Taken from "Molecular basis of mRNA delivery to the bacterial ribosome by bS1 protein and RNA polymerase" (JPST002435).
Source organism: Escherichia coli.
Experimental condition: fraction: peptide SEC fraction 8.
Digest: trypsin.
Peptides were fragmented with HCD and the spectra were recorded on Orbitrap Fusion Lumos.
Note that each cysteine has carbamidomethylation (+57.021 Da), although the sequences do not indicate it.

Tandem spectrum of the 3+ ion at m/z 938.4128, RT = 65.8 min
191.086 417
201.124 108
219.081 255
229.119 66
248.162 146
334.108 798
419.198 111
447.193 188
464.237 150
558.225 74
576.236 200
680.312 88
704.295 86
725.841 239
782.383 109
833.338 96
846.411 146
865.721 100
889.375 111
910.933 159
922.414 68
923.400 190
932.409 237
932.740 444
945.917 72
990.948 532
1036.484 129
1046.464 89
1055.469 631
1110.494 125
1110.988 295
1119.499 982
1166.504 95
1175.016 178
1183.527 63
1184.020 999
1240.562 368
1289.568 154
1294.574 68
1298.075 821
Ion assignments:
1184.020  y(19)++
1119.499  y(18)++
1298.075  y(21)++
334.108  b(3)
1055.469  y(17)++
990.948  y(16)++
932.740  prec-NH3+++
191.086  a(2)
1240.562  y(20)++
1110.988  y(18)-NH3++
219.081  b(2)
725.841  y(12)++
932.409  prec-H2O+++
576.236  b(5)
923.400  y(8)
447.193  b(4)
1175.016  y(19)-H2O++
910.933  y(15)++
1289.568  y(21)-NH3++
464.237  y(4)
846.411  y(14)++
248.162  y(2)
1036.484  y(9)
1110.494  y(18)-H2O++
419.198  a(4)
889.375  b(14)++
782.383  y(13)++
201.124  int DL-CO
865.721  y(21)+++
833.338  b(7)
1166.504  b(19)-H2O++
1046.464  y(17)-H2O++
680.312  y(6)
704.295  b(6)
558.225  b(5)-H2O
945.917  b(15)++
1294.574  y(11)
229.119  int DL
Peptide: SMDLEQECEQLREELNETN(+0.98)SETK [90%] / SMDLEQECEQLREELN(+0.98)ETNSETK [5%]
Chemical formula: C111H181N31O50S2 | Monoisotopic mass: 2812.2015 Da | Bond coverage: 16 of 22